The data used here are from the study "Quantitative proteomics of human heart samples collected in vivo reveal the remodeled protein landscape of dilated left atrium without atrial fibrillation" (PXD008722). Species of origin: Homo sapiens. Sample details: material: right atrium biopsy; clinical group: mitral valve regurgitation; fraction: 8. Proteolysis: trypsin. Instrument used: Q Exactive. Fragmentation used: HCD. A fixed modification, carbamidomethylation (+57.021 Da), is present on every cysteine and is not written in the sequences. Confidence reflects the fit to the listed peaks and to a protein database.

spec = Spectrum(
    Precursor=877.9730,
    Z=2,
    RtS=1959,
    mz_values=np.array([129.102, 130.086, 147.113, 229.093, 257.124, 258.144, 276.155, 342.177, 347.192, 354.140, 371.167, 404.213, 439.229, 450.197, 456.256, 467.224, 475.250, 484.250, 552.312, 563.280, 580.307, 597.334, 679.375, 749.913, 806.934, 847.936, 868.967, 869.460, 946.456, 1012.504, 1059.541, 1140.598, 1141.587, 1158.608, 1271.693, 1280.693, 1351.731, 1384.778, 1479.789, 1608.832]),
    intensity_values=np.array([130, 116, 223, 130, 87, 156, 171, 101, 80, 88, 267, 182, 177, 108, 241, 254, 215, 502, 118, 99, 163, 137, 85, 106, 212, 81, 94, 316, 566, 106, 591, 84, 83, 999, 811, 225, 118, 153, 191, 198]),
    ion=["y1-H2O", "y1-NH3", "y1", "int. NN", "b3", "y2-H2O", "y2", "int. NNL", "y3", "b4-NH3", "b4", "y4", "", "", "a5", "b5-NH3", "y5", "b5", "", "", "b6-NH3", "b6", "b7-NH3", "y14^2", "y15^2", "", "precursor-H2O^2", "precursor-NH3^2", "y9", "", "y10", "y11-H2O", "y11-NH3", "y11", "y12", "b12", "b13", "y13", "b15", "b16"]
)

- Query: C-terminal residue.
  Lysine, K.

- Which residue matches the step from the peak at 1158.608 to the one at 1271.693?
  A gap of 113.085 fits leucine or isoleucine (L/I), residue mass 113.084.

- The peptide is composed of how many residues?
  17 amino acid residues.

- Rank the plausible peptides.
  AANNLIVLGREEAGAEK
How sure: confident, 99%

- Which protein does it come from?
  Protein unc-45 homolog B (UNC45B, Q8IWX7), residues 158 to 174.

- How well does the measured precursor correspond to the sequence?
  Referenced to the computed m/z of 877.9734, the error is -0.5 ppm.

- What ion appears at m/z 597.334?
  Peak at m/z 597.334, assigned b6: the first 6 residues (AANNLI), charge 1+.